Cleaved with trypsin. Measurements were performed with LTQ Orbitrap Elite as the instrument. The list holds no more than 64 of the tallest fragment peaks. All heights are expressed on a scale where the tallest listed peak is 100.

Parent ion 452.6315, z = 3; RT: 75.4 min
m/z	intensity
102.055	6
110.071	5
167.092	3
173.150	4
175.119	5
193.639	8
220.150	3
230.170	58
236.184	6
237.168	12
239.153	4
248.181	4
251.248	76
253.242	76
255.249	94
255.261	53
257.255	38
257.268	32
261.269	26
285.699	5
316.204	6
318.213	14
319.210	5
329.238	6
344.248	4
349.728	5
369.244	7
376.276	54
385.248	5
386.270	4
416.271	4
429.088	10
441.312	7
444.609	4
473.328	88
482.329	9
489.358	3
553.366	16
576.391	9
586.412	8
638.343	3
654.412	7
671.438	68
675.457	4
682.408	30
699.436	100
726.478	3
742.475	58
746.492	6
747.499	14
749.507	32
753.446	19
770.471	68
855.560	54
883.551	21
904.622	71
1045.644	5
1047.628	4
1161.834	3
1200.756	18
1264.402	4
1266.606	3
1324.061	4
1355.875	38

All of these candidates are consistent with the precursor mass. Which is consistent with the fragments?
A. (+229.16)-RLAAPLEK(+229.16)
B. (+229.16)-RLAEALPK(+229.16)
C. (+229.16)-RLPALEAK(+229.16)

Candidate B.

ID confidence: confident
Fragment annotation: 699.436 b4, 473.328 y2, 770.471 b5, 671.438 a4, 230.170 whole tag, 742.475 a5, 376.276 y1, 855.560 a6, 1355.875 precursor, 682.408 b4-NH3, 883.551 b6, 753.446 b5-NH3, 553.366 b3-NH3, 237.168 y2++, 482.329 b2-NH3, 586.412 y3, 193.639 b1++, 102.055 E immonium, 285.699 b3++, 386.270 b1